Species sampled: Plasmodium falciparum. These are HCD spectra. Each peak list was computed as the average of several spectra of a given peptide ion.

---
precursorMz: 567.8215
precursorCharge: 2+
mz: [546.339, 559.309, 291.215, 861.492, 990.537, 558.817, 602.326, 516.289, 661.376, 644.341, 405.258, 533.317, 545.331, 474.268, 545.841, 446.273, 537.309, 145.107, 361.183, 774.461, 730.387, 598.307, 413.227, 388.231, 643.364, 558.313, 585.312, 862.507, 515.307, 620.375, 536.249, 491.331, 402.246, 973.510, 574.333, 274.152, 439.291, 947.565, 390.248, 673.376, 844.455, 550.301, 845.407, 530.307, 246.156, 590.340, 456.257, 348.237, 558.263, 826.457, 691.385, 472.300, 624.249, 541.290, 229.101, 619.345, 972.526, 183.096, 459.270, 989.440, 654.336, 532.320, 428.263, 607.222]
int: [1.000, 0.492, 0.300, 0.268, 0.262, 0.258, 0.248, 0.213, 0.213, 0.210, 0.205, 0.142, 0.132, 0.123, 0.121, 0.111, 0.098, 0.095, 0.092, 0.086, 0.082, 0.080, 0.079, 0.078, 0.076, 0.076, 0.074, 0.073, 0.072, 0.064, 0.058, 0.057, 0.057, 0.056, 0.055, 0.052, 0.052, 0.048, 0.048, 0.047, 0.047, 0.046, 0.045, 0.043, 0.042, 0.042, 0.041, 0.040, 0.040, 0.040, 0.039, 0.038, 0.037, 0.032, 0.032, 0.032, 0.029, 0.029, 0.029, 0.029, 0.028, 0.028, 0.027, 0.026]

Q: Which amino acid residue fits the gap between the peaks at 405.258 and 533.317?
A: Observed 128.059, residue mass 128.059, matched to glutamine (Q).

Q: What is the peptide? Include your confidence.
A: {"(itraq4)-ESLQQNK(itraq4)": "99%"}

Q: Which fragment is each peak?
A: cleaved tag = 145.107; a(1)+ = 246.156; b(1)+ = 274.152; y(1)+ = 291.215; b(2)+ = 361.183; y(2)-NH3+ = 388.231; y(2)+ = 405.258; a(3)+ = 446.273; b(3)-H2O+ = 456.257; b(3)+ = 474.268; y(3)-H2O+ = 515.307; y(3)-NH3+ = 516.289; y(3)+ = 533.317; prec-H2O++ = 558.817; prec-NH3++ = 559.309; a(4)+ = 574.333; b(4)+ = 602.326; y(4)-H2O+ = 643.364; y(4)+ = 661.376; b(5)+ = 730.387; y(5)+ = 774.461; y(6)+ = 861.492; y(6)+ isotope = 862.507

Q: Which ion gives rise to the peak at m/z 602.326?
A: Ion b(4)+ is the peak at m/z 602.326: the first 4 residues (ESLQ), charge 1+.

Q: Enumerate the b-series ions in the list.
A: b1, b2, b3, b4 and b5.